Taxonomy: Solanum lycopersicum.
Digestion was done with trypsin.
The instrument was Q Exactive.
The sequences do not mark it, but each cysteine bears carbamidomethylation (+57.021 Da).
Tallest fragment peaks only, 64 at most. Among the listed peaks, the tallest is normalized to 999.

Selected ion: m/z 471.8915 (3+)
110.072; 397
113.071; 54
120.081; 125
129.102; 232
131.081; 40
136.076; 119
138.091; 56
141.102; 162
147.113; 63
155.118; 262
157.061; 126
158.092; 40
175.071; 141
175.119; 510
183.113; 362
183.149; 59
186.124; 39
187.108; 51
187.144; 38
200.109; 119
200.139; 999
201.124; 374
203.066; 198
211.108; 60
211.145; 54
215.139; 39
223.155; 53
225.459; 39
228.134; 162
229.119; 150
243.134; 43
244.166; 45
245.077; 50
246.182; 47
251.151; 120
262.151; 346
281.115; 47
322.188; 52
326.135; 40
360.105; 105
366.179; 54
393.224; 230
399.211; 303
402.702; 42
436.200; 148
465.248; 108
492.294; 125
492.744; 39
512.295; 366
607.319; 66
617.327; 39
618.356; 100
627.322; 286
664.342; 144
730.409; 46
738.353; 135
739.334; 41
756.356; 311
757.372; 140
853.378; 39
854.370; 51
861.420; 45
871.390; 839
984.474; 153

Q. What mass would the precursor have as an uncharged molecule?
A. By the relation M = (m/z − 1.00728) × 3, M is 1412.653 Da.

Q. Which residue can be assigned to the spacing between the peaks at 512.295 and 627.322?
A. Delta = 115.027; match: aspartate (D) (residue mass 115.027).

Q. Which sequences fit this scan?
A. NLSDIDEDLHSR - near certain, 99%

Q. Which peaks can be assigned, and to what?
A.
200.14: a2
871.39: y7
175.12: y1
110.07: imm. H
201.12: int LS
512.30: y4
183.11: int LS-H2O
262.15: y2
399.21: y3
627.32: y5
203.07: int SD
228.13: b2
984.47: y8
229.12: int DI
436.20: y7²⁺
175.07: int SD-CO
738.35: y6-H2O
251.15: int LH
200.11: y3²⁺
360.11: int DED
211.11: b2-NH3
366.18: int DLH
223.16: int LH-CO
854.37: y7-NH3
245.08: int DE
739.33: y6-NH3
158.09: y1-NH3
853.38: y7-H2O
492.74: y8²⁺